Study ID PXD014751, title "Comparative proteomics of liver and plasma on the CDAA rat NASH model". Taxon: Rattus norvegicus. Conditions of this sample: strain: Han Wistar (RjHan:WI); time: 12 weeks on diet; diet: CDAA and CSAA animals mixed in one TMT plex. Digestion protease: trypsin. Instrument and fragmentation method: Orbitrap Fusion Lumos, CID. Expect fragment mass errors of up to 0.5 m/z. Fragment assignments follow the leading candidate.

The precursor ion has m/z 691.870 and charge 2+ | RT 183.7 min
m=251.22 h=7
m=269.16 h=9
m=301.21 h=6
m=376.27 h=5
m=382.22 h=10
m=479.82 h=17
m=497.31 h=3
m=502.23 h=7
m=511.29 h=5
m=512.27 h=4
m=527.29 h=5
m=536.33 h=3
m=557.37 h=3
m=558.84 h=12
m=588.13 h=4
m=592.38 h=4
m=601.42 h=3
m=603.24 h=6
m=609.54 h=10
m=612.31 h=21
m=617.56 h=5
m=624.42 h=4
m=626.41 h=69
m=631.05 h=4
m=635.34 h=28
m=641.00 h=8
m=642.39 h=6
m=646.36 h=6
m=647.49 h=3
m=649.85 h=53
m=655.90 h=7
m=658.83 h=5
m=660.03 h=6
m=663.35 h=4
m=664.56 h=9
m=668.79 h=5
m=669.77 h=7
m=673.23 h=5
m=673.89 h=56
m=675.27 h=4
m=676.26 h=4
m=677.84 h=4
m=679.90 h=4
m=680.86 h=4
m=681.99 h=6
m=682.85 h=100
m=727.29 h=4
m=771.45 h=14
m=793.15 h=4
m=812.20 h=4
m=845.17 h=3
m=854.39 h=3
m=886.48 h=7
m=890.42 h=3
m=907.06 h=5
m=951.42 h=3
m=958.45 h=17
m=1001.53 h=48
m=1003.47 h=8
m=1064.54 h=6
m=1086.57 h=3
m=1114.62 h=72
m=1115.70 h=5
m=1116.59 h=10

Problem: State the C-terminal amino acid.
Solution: Leucine or isoleucine (L/I).

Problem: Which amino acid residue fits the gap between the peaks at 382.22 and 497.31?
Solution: A gap of 115.09 fits aspartate (D), residue mass 115.03.

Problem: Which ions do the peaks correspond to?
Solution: y2 +HL (269.16), y3 +L (382.22), y4 +D (497.31), y5 +D (612.31), y6 +D (727.29), b3 +[TMT6plex]-LLA (527.29), b5 +ED (771.45), b6 +D (886.48), b7 +D (1001.53), b8 +L (1114.62), b9++ +H (626.41), y2-H2O (251.22), a8 (1086.57), precursor-H2O++ (682.85), b8 M+1 (1115.70)

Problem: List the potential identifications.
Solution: [TMT6plex]-LLAEDDDLHL (prob. 99%)

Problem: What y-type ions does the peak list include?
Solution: y2, y3, y4, y5 and y6.

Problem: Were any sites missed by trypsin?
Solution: Missed cleavages: none.

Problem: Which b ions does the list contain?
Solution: b3, b5, b6, b7, b8 and b9.

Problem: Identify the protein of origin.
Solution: 3-keto-steroid reductase/17-beta-hydroxysteroid dehydrogenase 7 (Hsd17b7, Q62904), residues 22 to 31.